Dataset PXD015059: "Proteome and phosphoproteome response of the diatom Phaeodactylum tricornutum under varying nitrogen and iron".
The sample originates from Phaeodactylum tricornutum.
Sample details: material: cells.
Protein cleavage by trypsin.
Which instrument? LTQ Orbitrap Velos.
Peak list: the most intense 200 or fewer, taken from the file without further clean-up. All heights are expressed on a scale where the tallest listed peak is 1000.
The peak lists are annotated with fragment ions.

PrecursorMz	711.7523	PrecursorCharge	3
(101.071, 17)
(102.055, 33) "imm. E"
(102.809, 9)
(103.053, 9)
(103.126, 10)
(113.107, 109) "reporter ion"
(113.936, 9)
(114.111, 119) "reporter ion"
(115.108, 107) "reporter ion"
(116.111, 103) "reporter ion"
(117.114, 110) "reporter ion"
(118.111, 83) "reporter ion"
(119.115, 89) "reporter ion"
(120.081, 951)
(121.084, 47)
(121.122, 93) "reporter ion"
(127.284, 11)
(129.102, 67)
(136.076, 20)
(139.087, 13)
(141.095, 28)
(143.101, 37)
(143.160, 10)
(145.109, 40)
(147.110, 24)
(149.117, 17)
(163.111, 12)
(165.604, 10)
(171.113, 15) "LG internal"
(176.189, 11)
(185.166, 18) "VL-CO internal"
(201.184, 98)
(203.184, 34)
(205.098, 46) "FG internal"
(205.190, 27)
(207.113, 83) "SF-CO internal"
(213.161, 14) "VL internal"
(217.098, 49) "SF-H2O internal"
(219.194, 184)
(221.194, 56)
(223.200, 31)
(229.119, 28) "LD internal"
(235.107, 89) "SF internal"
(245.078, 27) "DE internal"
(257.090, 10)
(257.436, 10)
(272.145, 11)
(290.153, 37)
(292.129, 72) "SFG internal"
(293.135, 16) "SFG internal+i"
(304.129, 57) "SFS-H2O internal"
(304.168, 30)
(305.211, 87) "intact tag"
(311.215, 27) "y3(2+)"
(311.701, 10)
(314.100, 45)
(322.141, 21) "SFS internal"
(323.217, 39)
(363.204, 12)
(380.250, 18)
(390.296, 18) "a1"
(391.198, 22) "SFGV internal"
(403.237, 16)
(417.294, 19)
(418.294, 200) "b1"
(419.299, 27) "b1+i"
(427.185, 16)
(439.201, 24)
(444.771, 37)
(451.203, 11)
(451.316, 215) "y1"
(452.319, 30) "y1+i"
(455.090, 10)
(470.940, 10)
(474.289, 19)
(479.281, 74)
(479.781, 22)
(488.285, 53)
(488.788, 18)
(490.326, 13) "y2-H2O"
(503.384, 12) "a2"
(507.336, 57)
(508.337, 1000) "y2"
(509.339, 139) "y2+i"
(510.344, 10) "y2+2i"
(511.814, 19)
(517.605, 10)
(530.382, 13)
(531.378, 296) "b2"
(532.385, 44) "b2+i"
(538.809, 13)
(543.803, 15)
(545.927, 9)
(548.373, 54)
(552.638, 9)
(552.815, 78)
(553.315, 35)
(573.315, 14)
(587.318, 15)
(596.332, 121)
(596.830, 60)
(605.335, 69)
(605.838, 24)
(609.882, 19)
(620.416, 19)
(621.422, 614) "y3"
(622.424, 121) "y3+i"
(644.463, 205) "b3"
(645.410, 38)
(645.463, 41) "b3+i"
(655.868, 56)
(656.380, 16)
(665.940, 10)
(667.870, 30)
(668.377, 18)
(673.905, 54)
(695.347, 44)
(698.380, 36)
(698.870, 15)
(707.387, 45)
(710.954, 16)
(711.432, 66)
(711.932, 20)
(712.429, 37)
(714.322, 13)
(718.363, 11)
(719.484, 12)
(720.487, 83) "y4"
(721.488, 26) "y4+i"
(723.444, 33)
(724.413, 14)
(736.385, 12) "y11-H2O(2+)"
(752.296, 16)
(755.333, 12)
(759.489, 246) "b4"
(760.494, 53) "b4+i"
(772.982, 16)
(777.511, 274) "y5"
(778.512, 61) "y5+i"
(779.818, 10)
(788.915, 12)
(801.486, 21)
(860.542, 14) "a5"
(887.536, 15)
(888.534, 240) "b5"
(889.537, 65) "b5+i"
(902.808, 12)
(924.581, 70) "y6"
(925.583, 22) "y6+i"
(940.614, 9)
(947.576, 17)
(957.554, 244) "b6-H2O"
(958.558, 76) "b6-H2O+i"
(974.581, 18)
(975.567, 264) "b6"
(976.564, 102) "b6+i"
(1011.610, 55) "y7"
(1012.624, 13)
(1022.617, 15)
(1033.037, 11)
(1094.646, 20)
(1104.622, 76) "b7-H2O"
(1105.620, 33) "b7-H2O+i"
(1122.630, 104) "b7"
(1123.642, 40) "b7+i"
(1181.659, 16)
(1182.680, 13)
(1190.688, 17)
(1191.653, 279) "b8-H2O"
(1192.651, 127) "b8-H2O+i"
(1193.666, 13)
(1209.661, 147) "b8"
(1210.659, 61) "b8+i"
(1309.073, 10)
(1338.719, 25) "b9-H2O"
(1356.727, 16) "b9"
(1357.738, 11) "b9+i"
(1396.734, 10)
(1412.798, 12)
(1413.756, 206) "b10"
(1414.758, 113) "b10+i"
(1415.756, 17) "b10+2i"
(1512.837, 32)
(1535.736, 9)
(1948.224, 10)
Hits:
#1 [+304.2054]-LILDESFSFGVLGK[+304.2054] (confidence 99%)
Formula: C86[13C]14H161N21[15N]2O27
Mass error: +0.4 ppm
Intensity explained: 66%
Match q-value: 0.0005
Protein match: serine C-palmitoyltransferase (PHATR_41807, B5Y5K0)
Location: 191-204
Organism: Phaeodactylum tricornutum
Order taken from the database: none